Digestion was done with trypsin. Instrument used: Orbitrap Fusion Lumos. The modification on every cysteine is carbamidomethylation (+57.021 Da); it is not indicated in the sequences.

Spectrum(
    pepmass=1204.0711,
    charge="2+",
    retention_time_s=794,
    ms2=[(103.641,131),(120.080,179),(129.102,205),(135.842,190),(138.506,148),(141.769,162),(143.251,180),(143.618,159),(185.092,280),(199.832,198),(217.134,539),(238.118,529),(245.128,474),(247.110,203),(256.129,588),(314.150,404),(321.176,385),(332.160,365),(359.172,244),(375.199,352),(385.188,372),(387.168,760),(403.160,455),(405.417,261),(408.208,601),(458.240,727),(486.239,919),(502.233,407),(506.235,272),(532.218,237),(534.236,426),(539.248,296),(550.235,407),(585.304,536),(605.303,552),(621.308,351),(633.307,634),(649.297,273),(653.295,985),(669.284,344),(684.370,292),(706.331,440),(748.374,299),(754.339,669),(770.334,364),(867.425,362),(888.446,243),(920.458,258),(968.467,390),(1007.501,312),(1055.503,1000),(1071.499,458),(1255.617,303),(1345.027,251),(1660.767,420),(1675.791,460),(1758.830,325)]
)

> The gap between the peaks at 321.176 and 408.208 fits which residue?
The gap equals 87.032 and corresponds to serine (S), which has a residue mass of 87.032.

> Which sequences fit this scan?
FPSAM(ox)VVTDTSSISTLTNMSSSK - very high, 99%

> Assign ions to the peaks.
imm. F	120.080
y1-H2O	129.102
int. PS	185.092
a2	217.134
int. PSA-H2O	238.118
b2	245.128
int. M(ox)V	247.110
int. PSA	256.129
b3-H2O	314.150
y3	321.176
b3	332.160
b4-H2O	385.188
y4	408.208
int. PSAM(ox)V	502.233
b5-H2O	532.218
y5	539.248
b5	550.235
b6-CH4SO	585.304
a6	621.308
b6	649.297
y6	653.295
b7-CH4SO	684.370
b7	748.374
y7	754.339
y8	867.425
y18-H2O^2+	920.458
y9	968.467
y10	1055.503
y12	1255.617
y17	1758.830

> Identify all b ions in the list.
b2, b3, b5, b6 and b7.

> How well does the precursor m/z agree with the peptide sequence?
Using the theoretical m/z of 1204.0720, one obtains an error of -0.7 ppm.

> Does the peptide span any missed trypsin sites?
No missed cleavages.